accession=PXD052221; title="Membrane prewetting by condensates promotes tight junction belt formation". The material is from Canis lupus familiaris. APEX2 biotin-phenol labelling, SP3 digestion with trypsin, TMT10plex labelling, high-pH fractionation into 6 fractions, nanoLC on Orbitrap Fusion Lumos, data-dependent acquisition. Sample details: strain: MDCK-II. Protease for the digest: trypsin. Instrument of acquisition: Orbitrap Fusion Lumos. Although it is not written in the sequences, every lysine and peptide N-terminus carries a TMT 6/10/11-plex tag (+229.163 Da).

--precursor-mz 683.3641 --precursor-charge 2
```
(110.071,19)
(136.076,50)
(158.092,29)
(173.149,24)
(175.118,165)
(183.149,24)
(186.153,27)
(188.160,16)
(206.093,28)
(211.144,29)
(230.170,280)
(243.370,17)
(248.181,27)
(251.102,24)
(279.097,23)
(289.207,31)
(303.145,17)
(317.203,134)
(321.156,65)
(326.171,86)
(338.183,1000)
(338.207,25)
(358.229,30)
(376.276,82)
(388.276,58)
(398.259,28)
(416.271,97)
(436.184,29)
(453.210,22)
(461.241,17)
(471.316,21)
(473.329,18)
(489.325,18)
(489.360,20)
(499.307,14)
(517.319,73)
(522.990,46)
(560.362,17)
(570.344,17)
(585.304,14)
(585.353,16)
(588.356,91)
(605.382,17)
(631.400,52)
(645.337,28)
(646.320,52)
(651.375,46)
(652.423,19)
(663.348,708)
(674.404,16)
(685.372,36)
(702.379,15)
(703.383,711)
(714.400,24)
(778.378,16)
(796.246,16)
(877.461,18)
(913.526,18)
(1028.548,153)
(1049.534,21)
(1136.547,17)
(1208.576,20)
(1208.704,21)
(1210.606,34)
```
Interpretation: SVTADPLDYR (0.99)
Mods: only the fixed ones
Molecular formula: C57[13C]4H97N14[15N]O20
Precursor error: -0.2 ppm
Share of listed intensity explained: 84%
Backbone bonds with an ion: 8 of 9
Precursor neutral mass: 1364.714 Da
Order not shown by the fragments: P6-L7
Fragment assignments: 175.12 y1; 338.18 y2; 453.21 y3; 663.35 y5; 778.38 y6; 1049.53 y9; 317.20 b1; 416.27 b2; 517.32 b3; 588.36 b4; 703.38 b5; 913.53 b7; 1028.55 b8; 158.09 y1-17; 321.16 y2-17; 436.18 y3-17; 645.34 y5-18; 646.32 y5-17; 398.26 b2-18; 499.31 b3-18; 570.34 b4-18; 685.37 b5-18; 289.21 a1; 388.28 a2; 489.33 a3; 560.36 a4; 183.15 internal-PL-28; 211.14 internal-PL; 251.10 internal-DY-28; 279.10 internal-DY; 326.17 internal-DPL; 136.08 Y immonium; 230.17 whole tag